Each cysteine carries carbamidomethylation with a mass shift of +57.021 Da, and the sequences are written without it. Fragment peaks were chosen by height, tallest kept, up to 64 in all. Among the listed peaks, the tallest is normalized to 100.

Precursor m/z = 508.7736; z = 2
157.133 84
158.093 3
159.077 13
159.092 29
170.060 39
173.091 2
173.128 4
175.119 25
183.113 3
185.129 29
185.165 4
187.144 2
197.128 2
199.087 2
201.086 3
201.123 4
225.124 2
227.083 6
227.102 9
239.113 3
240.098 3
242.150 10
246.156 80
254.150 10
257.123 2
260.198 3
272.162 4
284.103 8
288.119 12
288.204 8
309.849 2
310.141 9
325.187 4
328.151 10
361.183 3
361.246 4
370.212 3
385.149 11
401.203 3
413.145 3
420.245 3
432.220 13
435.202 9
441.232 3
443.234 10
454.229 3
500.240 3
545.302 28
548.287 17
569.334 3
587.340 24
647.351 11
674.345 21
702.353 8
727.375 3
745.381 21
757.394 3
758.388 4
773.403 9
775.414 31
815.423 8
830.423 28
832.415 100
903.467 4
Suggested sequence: AISAELADAR (99%)
PTMs: none
Chemical formula: C42H73N13O16
Monoisotopic mass: 1015.5298 Da
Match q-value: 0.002
Protein match: Resistance-Nodulation-Cell Division (RND) multidrug efflux membrane fusion protein MexE (mexE, Q9I0Y9)
Residues: 136-145
Organism: Pseudomonas aeruginosa
Precursor neutral mass: 1015.533 Da
Stretches of unproven order: A1-I2
Assigned peaks:
832.415 → y8
157.133 → a2
246.156 → y2
185.129 → b2
545.302 → y5
175.119 → y1
674.345 → y6
745.381 → y7
432.220 → y4
159.077 → int(SA)
288.119 → int(SAE)
254.150 → b3-H2O
201.123 → int(IS)
272.162 → b3
173.128 → int(IS-CO)
325.187 → b4-H2O
727.375 → y7-H2O
201.086 → int(AE)
361.183 → y3
183.113 → int(IS-H2O)
158.093 → y1-NH3
454.229 → b5-H2O
401.203 → int(ISAE)
173.091 → int(AE-CO)

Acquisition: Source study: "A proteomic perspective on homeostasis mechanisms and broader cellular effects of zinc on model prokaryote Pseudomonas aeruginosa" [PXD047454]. Sample organism: Pseudomonas aeruginosa PAO1. Sample conditions: material: cells; medium: M9 minimal medium; time: 16 h (mid-log phase). Digestion was done with trypsin. Data were collected on Q Exactive.